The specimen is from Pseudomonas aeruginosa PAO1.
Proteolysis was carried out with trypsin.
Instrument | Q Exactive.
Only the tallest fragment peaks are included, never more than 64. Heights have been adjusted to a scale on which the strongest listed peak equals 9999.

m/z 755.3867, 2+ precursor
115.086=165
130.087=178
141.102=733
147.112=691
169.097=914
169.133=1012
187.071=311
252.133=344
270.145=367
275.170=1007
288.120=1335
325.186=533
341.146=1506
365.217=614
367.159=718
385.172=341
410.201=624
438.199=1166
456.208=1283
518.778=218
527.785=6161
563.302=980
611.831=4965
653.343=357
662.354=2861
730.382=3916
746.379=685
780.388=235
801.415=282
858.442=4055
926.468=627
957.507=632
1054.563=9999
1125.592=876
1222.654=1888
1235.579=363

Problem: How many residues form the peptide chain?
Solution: Length: 16 residues.

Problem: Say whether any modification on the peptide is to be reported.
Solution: No modification to report.

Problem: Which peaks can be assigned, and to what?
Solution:
y1	147.112
y3	275.170
y7	730.382
y8	801.415
y9	858.442
y10	957.507
y11	1054.563
y11++	527.785
y12	1125.592
y12++	563.302
y13	1222.654
y13++	611.831
y14++	662.354
b2	187.071
b3	288.120
b4	385.172
b5	456.208
b9	780.388
y1-NH3	130.087
y11-H2O++	518.778
y14-H2O++	653.343
b4-H2O	367.159
b5-H2O	438.199
parent-H2O++	746.379
int. PA-CO	141.102
int. PA	169.097
int. TPA-H2O	252.133
int. TPA	270.145
int. APVG	325.186
int. PAPV	365.217

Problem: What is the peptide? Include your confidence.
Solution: ADTPAPVGAPSRDGAK (high, 99%)

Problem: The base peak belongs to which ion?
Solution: m/z: 1054.563 | Ion: y11 | Description: the last 11 residues (PVGAPSRDGAK), charge 1+

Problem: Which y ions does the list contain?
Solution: y1, y3, y7, y8, y9, y10, y11, y12, y13 and y14.